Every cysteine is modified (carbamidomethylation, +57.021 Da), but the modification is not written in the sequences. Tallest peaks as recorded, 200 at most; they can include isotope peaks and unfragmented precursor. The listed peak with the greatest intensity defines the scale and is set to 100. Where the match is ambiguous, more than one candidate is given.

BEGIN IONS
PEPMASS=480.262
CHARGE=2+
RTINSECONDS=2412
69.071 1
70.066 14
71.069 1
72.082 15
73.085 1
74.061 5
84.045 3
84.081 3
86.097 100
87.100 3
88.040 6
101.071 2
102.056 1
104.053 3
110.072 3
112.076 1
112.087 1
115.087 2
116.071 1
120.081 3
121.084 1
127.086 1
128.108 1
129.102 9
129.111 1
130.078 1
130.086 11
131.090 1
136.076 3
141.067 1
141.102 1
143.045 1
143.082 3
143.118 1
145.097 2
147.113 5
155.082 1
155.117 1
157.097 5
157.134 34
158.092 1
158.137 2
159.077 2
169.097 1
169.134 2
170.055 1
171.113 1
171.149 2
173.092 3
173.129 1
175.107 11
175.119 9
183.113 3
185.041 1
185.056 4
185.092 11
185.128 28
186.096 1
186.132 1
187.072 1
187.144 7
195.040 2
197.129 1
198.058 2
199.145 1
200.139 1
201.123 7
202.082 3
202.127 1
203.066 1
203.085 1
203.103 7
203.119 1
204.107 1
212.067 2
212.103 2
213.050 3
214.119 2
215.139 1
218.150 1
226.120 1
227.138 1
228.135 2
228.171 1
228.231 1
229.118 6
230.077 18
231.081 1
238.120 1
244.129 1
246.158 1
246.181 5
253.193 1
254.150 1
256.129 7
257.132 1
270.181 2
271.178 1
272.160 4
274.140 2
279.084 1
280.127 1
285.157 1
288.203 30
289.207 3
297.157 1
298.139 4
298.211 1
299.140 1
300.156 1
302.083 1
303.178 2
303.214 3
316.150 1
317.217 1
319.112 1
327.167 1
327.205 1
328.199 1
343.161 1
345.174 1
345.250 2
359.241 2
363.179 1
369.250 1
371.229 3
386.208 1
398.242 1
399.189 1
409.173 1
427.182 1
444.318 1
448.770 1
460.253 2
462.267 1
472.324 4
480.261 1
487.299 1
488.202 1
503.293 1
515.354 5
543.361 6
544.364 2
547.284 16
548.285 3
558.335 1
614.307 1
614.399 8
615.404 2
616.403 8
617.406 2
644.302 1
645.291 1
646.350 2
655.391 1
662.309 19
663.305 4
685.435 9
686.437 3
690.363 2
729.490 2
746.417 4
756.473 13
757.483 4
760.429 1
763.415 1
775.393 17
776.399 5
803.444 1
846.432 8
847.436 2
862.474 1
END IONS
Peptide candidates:
1) LALDSGDLR	almost certain, 99%
Modifications: none | Elemental formula: C40H70N12O15 | Monoisotopic mass: 958.5084 Da | Intensity explained: 48% | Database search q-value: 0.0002 | Source protein: 4-hydroxy-tetrahydrodipicolinate reductase (dapB, Q1CZV9) | Residues: 20-28 | Organism: Myxococcus xanthus | Observed mass: 958.509 Da | Stretches of unproven order: G6-D7
Peak labels:
L/I immonium	86.097
a2	157.134
y2	288.203
b2	185.128
y6	662.309
y7	775.393
y5	547.284
y1	175.119
y8	846.432
int LD-CO	201.123
D immonium	88.040
int LD	229.118
y7 iso1	776.399
int DS-H2O	185.056
int LDS-H2O	298.139
y2 iso1	289.207
y5 iso1	548.285
L/I immonium iso1	87.100
y4	460.253
a2 iso1	158.137
y8 iso1	847.436
b2 iso1	186.132
y1-NH3	158.092
int ALD	300.156
y6-H2O	644.302
R-NH3 immonium	112.087
b3	298.211
int LD-CO iso1	202.127
y2-NH3	271.178
precursor^2+	480.261
int LDS-H2O iso1	299.140
int LDS	316.150
y3-NH3	386.208
int DS	203.066
Probable co-eluting peptide: TTAAAALALR [z=2] - b2 203.103, b3 274.140, y3 359.241, y4 472.324, y5 543.361, y6 614.399, y7 685.435, y8 756.473

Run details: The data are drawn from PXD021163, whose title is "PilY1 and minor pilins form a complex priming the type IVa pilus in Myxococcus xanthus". Sampled organism(s): Myxococcus xanthus DK 1622. enzyme=trypsin. The spectra were recorded on Q Exactive.